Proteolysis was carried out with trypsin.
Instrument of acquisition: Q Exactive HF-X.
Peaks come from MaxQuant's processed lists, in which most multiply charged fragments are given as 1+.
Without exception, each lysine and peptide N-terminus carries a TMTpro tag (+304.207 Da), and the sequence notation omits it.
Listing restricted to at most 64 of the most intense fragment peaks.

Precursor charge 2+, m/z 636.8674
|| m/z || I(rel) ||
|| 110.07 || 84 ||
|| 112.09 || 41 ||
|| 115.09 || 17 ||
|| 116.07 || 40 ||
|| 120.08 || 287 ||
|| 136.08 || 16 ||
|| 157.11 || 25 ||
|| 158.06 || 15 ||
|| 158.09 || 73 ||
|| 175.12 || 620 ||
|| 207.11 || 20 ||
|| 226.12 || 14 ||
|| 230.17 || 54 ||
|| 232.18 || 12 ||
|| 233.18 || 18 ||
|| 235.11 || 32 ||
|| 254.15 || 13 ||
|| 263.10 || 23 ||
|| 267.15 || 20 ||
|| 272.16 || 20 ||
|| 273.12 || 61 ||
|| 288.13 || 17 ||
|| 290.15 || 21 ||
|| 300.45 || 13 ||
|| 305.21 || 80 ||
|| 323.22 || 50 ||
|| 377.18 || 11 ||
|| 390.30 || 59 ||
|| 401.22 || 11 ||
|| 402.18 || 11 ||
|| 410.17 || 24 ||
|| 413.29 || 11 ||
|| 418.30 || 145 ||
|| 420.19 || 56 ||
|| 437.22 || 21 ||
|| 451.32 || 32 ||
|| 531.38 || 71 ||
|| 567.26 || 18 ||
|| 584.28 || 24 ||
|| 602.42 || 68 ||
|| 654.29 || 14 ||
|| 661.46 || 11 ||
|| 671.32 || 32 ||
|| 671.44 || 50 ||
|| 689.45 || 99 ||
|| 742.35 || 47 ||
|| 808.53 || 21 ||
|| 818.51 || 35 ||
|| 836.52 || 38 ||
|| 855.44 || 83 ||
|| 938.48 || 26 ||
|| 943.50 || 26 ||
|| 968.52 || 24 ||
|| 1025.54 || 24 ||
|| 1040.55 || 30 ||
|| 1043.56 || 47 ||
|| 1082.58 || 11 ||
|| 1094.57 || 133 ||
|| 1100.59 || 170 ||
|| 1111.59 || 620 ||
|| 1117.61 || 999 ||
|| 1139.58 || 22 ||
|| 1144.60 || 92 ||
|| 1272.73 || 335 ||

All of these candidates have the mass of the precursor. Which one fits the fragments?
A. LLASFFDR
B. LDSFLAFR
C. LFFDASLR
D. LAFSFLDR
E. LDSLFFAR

A, that is, LLASFFDR. Counting the matched b and y ions gives 12 for A, 3 for B, 3 for C, 4 for D and 3 for E.

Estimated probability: 0.99
Annotated peaks:
- 112.09: Imm-R-NH3
- 120.08: Imm-F
- 157.11: y1-H2O
- 158.09: y1-NH3
- 175.12: y1
- 254.15: internal LAS-H2O
- 272.16: internal LAS
- 273.12: y2-NH3
- 290.15: y2
- 305.21: intact tag
- 390.30: a1
- 410.17: internal FFD
- 418.30: b1
- 420.19: y3-NH3
- 437.22: y3
- 531.38: b2
- 567.26: y4-NH3
- 584.28: y4
- 602.42: b3
- 654.29: y5-NH3
- 661.46: a4
- 671.32: y5
- 671.44: b4-H2O
- 689.45: b4
- 742.35: y6
- 808.53: a5
- 818.51: b5-H2O
- 836.52: b5
- 855.44: y7
- 1272.73: prec